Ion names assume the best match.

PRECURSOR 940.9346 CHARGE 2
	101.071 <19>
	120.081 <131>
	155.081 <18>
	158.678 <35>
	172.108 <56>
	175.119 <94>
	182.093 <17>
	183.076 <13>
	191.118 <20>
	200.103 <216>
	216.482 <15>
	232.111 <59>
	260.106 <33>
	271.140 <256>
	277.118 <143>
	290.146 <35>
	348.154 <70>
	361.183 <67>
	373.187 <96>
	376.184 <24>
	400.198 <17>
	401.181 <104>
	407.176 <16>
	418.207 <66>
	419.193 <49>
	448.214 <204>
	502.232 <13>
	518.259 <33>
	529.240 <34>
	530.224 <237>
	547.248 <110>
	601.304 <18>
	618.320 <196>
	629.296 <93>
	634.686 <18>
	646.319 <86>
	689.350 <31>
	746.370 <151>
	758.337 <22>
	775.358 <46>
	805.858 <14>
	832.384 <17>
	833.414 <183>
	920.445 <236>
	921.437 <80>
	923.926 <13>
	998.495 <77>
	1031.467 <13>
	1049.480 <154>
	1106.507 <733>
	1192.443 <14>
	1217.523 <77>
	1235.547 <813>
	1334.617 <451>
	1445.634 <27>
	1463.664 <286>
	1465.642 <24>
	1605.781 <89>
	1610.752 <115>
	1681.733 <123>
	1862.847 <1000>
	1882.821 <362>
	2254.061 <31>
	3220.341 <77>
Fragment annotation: y13 = 1235.547, y12 = 1106.507, y14 = 1334.617, y15 = 1463.664, b3 = 271.140, b5-NH3 = 530.224, y10 = 920.445, b2 = 200.103, y4 = 448.214, y6 = 618.320, y9 = 833.414, y11 = 1049.480, y8 = 746.370, internal FE = 277.118, imm(F) = 120.081, y16 = 1610.752, b5 = 547.248, b4-NH3 = 401.181, y1 = 175.119, b6-NH3 = 629.296, b6 = 646.319, y13-H2O = 1217.523, internal AFE = 348.154, y3 = 361.183, b4 = 418.207, a2 = 172.108, internal AAFE = 419.193, b7 = 775.358, y2 = 290.146, b5-H2O = 529.240, y7 = 689.350, y15-H2O = 1445.634, internal FEV = 376.184, b7-NH3 = 758.337, a1 = 101.071, y6-NH3 = 601.304, b2-H2O = 182.093, b4-H2O = 400.198, b8 = 832.384, y16++ = 805.858, b2-NH3 = 183.076, y11-H2O = 1031.467
Hits:
#1 QAAFEVEGESSGAGLSADR | 99%
Mods: none; Matched intensity: 72%; Bond coverage: 16 of 18; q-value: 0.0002; Order not shown by the fragments: Q1-A2, G14-L15

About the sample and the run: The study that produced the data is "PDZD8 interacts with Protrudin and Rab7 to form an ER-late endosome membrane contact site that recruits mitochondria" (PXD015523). The biological material was derived from Homo sapiens. Conditions of this sample: strain: HCT116; material: cells; treatment: DSP crosslinking; extract: immunoprecipitation, on-bead tryptic digest. Peptides were produced with trypsin as the protease. Spectrometer: Q Exactive Plus. Fragment peaks have been charge-reduced to 1+ wherever their charge could be determined.